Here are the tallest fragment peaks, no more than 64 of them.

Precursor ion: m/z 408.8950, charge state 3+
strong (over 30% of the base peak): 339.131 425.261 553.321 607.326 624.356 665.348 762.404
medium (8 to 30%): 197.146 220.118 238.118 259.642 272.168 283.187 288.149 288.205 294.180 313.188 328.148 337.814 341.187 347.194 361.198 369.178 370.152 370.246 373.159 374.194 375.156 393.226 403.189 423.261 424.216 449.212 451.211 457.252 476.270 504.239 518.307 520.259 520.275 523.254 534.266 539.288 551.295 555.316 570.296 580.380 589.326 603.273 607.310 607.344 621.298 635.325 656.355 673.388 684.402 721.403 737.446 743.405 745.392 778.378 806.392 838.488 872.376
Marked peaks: y2 (288.21), int. LAQ (313.19), b4-H2O (369.18), y3 (425.26), y4 (553.32), y5-NH3 (607.33), y5 (624.36), y6 (737.45), y7 (838.49)
Match: IESGTLAQHLR [0.99]
Mods: none; Mass error: +0.8 ppm; Matched intensity: 25%; Species: Brucella abortus; Order taken from the database: I1-G4, L10-R11

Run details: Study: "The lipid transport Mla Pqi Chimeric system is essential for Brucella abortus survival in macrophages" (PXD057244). The analysed material came from Brucella abortus. The study characterises Mpc, a lipid transport complex with homology to the Mla and Pqi systems, in Brucella abortus, looking at its roles in envelope stress tolerance, macrophage survival and outer membrane vesicle lipid composition. This proteomics dataset is a Strep-tag pull-down of MpcA from a strain carrying chromosomal MpcA-StrepTag, used to identify its interaction partners. Experimental condition: material: cell lysate; extract: Strep-tag affinity pull-down of MpcA (MagStrep XT beads). Cleavage enzyme: trypsin. Data acquired on timsTOF Pro.